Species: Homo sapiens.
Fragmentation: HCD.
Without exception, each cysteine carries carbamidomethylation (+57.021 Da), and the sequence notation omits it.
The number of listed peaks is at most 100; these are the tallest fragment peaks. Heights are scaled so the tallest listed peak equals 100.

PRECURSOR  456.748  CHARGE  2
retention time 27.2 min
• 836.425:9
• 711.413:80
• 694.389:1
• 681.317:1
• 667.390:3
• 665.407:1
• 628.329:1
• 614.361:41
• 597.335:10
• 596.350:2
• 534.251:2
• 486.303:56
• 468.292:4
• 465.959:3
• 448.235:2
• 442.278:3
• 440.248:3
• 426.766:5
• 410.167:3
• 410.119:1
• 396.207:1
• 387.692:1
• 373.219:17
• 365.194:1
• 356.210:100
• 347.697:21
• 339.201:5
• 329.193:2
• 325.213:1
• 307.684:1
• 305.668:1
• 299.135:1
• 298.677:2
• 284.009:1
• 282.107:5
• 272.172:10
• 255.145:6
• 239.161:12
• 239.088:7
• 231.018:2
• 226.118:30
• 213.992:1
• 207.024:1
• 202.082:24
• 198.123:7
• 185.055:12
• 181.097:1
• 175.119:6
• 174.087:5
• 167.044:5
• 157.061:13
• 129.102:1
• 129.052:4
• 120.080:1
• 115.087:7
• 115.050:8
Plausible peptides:
1) SNPQLTPR (prob. 0.99)
Modified residues: none | Chemical formula: C38H65N13O13 | Theoretical neutral mass: 911.4825 Da | Bond coverage: 6 of 7 | Source protein: Potassium voltage-gated channel subfamily V member 2 (KCNV2, Q8TDN2) | Protein positions: 535-542 | Measured neutral mass: 911.481 Da
Peak annotations: 174.09 (a2); 175.12 (y1); 185.06 (b2-NH3); 198.12 (int(PQ-CO)); 202.08 (b2); 226.12 (int(PQ)); 255.15 (y2-NH3); 272.17 (y2); 282.11 (b3-NH3); 298.68 (y5-H2O++); 299.14 (b3); 307.68 (y5++); 339.20 (int(PQL)); 347.70 (y6-NH3++); 356.21 (y6++); 373.22 (y3); 410.17 (b4-NH3); 440.25 (int(PQLT)); 448.24 (precursor-NH3++); 468.29 (y4-H2O); 486.30 (y4); 596.35 (y5-H2O); 597.34 (y5-NH3); 614.36 (y5); 694.39 (y6-NH3); 711.41 (y6)